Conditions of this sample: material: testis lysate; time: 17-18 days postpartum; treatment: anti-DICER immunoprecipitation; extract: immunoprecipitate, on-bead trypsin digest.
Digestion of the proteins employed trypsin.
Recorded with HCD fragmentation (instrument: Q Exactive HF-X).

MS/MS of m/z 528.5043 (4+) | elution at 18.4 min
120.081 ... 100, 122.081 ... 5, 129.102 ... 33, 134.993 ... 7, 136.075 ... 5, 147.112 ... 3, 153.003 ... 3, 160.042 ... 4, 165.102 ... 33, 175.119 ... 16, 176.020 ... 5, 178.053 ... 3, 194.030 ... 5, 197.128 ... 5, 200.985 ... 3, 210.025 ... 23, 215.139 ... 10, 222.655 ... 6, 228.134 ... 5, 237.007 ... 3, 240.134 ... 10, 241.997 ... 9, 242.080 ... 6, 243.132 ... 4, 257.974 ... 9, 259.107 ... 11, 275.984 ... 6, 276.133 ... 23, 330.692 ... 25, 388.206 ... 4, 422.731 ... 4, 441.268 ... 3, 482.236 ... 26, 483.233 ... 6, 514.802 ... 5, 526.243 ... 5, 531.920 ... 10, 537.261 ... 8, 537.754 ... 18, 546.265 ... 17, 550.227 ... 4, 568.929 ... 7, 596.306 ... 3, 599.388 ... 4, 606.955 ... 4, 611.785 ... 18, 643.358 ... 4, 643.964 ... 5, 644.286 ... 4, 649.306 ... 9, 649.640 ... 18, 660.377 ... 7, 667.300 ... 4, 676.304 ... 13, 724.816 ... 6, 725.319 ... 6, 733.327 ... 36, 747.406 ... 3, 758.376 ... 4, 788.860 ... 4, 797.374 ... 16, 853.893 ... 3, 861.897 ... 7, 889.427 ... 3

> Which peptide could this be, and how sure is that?
FQLEKNEMQGMDSELRR [99%]

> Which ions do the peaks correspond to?
120.081: immonium F
733.327: y12 2+
482.236: y8 2+
330.692: y5 2+
276.133: b2
611.785: y10 2+
537.754: y9-NH3 2+
546.265: y9 2+
797.374: y13 2+
175.119: y1
676.304: y11 2+
259.107: b2-NH3
531.920: y13 3+
215.139: int LE-CO
537.261: y9-H2O 2+
660.377: y5
861.897: y14 2+
725.319: y12-NH3 2+ isotope
222.655: y3 2+
724.816: y12-NH3 2+
758.376: y6-NH3
243.132: int LE
667.300: y11-H2O 2+
788.860: y13-NH3 2+
388.206: y6 2+

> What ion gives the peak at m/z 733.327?
m/z 733.327 is y12 2+: the last 12 residues (NEMQGMDSELRR), charge 2+.

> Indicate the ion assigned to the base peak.
The signal at m/z 120.081 is annotated immonium F: the immonium ion of phenylalanine.